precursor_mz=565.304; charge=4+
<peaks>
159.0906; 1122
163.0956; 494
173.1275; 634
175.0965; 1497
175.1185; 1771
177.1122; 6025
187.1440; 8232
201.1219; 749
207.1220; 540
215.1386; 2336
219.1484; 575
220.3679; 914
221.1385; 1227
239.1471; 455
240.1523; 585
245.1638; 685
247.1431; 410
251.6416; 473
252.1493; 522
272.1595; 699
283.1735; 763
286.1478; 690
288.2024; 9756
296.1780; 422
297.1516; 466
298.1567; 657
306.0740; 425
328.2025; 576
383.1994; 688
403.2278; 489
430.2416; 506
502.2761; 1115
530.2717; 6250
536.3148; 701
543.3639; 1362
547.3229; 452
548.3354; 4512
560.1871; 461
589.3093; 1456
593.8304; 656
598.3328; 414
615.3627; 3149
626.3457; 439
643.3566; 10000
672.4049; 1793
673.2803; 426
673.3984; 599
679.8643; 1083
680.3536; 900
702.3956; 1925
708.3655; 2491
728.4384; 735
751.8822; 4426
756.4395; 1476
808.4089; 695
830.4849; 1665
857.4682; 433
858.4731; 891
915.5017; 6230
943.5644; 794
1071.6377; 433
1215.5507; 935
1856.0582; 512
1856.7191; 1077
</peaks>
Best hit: REPFLLSGGDDGALKIWDLR
Chance of being right: 0.99
Elemental formula: C102H160N28O30
Monoisotopic mass: 2257.1855 Da
Explained intensity: 51%
Bonds covered: 16 of 19
From protein: Glutamate-rich WD repeat-containing protein 1 (GRWD1, Q9BQ67)
Taxon: Homo sapiens
Measured neutral mass: 2257.187 Da
Annotated peaks:
643.3566,b5
288.2024,y2
530.2717,b4
751.8822,y14(2+)
615.3627,a5
708.3655,y13(2+)
702.3956,y5
175.1185,y1
830.4849,y6
756.4395,b6
589.3093,y4
159.0906,imm(W)
502.2761,a4
679.8643,y12(2+)
943.5644,y7
201.1219,internal LS
728.4384,a6
536.3148,y9(2+)
286.1478,b2
383.1994,b3
593.8304,y10(2+)
173.1275,internal LS-28
403.2278,y3
1071.6377,y9

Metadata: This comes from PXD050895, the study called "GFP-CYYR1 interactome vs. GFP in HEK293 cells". The sample is from Homo sapiens. Conditions of this sample: strain: HEK293; material: cell lysate; extract: GFP-Trap affinity pull-down. Proteins were proteolysed with trypsin. Mass spectrometer: Q Exactive HF-X. Fragmentation method: HCD.